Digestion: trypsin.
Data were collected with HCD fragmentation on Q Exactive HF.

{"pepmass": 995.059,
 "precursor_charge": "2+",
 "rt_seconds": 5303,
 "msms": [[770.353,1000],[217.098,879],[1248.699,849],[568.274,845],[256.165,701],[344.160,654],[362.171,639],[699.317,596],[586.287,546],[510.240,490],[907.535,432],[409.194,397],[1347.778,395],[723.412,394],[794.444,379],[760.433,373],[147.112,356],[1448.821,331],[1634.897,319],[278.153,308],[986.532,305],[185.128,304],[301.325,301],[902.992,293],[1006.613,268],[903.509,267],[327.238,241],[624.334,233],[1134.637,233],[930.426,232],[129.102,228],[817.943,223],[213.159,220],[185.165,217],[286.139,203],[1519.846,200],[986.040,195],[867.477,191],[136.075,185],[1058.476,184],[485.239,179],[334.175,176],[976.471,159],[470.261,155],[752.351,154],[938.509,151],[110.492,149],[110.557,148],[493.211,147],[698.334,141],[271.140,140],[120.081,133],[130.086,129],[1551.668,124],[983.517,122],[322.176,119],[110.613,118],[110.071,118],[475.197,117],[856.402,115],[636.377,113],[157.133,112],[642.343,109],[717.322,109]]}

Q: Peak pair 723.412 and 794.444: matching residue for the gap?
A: The residue mass of alanine (A) is 71.037, which matches the gap of 71.032.

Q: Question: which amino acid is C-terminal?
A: K = lysine.

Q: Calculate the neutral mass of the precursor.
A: 1988.103 Da; that is (m/z − 1.00728) times 2.

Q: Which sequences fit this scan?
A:
  LAAVDATVNQVLASRYGIK - very strong

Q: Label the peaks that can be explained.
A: y1 147.112, y5 636.377, y6 723.412, y7 794.444, y8 907.535, y9 1006.613, y11 1248.699, y12 1347.778, y13 1448.821, y14 1519.846, y14++ 760.433, y15 1634.897, y15++ 817.943, y16++ 867.477, y17++ 902.992, y18++ 938.509, b2 185.128, b3 256.165, b5 470.261, b7 642.343, b10 983.517, y1-H2O 129.102, y1-NH3 130.086, b7-H2O 624.334, a2 157.133, precursor-H2O++ 986.040, precursor-NH3++ 986.532, int. VL-CO 185.165, int. VL 213.159, int. AVD 286.139, int. YGI 334.175, immonium Y 136.075

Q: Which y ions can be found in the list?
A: y1, y5, y6, y7, y8, y9, y11, y12, y13, y14, y15, y16, y17 and y18.

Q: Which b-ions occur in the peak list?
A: b2, b3, b5, b7 and b10.

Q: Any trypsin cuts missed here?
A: 1, located after R15.

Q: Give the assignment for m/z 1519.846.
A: m/z 1519.846 = y14; the last 14 residues (ATVNQVLASRYGIK), charge 1+.